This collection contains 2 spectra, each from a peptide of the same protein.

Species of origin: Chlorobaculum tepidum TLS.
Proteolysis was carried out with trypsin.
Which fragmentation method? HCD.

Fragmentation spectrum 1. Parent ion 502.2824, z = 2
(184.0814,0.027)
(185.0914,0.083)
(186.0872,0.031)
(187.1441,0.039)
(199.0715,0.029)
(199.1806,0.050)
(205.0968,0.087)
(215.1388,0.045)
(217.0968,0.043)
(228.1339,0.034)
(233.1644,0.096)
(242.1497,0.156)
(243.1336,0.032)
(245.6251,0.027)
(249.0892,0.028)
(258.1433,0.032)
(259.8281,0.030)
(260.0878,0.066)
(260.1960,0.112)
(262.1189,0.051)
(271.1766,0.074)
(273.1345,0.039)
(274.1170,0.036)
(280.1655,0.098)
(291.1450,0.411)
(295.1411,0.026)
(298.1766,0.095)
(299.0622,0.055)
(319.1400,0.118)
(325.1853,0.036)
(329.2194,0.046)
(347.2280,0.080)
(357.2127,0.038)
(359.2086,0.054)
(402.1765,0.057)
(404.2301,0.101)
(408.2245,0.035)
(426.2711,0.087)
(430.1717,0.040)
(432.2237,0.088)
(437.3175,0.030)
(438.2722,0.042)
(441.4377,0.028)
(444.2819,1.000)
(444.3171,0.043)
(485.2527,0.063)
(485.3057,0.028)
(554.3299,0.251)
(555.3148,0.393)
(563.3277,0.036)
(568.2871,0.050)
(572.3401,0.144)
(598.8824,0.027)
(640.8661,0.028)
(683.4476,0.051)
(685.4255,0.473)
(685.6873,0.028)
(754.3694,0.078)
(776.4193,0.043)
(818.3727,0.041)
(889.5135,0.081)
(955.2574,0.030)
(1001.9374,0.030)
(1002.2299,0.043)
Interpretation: GGGFLQPSIK (99%)
Peak labels: {"y4": 444.2819, "y6": 685.4255, "a4": 291.1450, "y5-NH3": 555.3148, "y5-H2O": 554.3299, "int LQ": 242.1497, "y5": 572.3401, "b4": 319.1400, "y2": 260.1960, "a5": 404.2301, "int PSI-H2O": 280.1655, "int PSI": 298.1766, "b5": 432.2237, "int GF": 205.0968, "y4-H2O": 426.2711, "int PS": 185.0914, "y8": 889.5135, "y3": 347.2280, "int GGF": 262.1189, "y3-H2O": 329.2194}

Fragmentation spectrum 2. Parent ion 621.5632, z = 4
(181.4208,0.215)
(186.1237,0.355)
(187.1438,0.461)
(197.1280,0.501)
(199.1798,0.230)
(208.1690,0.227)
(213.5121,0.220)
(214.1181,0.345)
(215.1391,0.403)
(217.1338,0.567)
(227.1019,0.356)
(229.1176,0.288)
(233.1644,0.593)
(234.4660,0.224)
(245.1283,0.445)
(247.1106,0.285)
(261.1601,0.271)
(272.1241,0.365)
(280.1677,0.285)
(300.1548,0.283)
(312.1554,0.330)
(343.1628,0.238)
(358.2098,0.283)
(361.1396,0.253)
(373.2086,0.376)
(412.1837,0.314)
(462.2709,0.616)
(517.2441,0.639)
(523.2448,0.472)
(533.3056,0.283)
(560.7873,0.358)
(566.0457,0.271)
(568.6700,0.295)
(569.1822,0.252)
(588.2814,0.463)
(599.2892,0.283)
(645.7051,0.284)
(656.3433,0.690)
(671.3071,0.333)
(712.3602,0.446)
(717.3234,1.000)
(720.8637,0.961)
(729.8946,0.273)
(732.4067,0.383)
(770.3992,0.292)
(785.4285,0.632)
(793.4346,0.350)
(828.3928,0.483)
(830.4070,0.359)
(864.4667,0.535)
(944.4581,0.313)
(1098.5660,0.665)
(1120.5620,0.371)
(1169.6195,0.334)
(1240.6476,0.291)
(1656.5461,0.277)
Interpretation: M(+15.99)VAQAAELNVEAAASFAHAISTHK (99%)
Peak labels: {"b7": 717.3234, "y14²⁺": 720.8637, "y13²⁺": 656.3433, "y10": 1098.5660, "b5": 517.2441, "y8": 864.4667, "b6": 588.2814, "y14-NH3²⁺": 712.3602, "int AIST": 373.2086, "int AAE": 272.1241, "b8": 830.4070, "y7": 793.4346, "int AAA": 214.1181, "b9": 944.4581, "y15²⁺": 770.3992, "y12": 1240.6476, "b2": 247.1106, "int VEA": 300.1548, "int NVE": 343.1628}

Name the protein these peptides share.
CRISPR-associated protein, CT1975 family (CT1975, Q8KB23).

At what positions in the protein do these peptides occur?
MVAQAAELNVEAAASFAHAISTHK (159-182), GGGFLQPSIK (290-299).

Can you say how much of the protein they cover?
In residues: 34 of 348, or 10%.